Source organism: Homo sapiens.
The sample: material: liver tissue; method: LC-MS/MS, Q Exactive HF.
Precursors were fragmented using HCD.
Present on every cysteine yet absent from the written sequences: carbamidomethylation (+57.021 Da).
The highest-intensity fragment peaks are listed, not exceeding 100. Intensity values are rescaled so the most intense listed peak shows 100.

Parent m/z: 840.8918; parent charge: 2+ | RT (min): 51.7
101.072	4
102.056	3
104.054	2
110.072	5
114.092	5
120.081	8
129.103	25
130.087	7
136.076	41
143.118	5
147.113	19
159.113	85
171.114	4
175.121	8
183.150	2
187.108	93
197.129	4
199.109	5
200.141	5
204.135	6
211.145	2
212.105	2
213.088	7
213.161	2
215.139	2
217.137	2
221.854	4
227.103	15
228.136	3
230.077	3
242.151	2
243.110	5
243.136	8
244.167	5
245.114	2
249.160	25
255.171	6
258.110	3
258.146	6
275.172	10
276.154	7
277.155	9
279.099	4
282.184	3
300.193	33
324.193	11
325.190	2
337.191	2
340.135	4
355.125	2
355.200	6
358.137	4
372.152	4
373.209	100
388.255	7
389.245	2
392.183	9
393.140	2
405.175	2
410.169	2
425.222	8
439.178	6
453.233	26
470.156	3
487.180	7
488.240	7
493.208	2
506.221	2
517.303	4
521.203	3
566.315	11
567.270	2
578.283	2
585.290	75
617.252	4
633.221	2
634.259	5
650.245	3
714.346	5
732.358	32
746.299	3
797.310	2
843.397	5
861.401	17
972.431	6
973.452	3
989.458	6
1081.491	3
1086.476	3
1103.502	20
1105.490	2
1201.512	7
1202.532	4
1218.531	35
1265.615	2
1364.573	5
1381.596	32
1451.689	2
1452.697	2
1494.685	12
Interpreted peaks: 101.072 is immonium Q, 102.056 is immonium E, 120.081 is immonium F, 129.103 is y1-H2O, 130.087 is y1-NH3, 136.076 is immonium Y, 147.113 is y1, 159.113 is a2, 187.108 is b2, 199.109 is internal PE-CO, 213.088 is internal PD, 213.161 is internal VL, 227.103 is internal PE, 230.077 is internal DN, 243.110 is internal NQ, 249.160 is internal LY-CO, 258.110 is internal QE, 258.146 is y2-H2O, 276.154 is y2, 277.155 is internal LY, 279.099 is internal YD, 282.184 is b3-H2O, 300.193 is b3, 355.200 is y3-H2O, 358.137 is internal DNQ, 372.152 is internal NQE, 373.209 is y3, 392.183 is internal LYD, 393.140 is internal YDN, 405.175 is internal QEF, 487.180 is internal DNQE, 488.240 is y4, 521.203 is internal YDNQ, 578.283 is b5, 585.290 is y5, 714.346 is y6-H2O, 732.358 is y6, 843.397 is y7-H2O, 861.401 is y7, 972.431 is y8-NH3, 989.458 is y8, 1086.476 is y9-NH3, 1103.502 is y9, 1201.512 is y10-NH3, 1218.531 is y10, 1364.573 is y11-NH3, 1381.596 is y11, 1494.685 is y12
Top hit: SVLYDNQEFPDPEK - 0.99
Mods: none
Elemental formula: C75H109N17O27
Error: +0.7 ppm
Explained intensity: 79%
Bonds covered: 12 of 13
Order taken from the database: S1-V2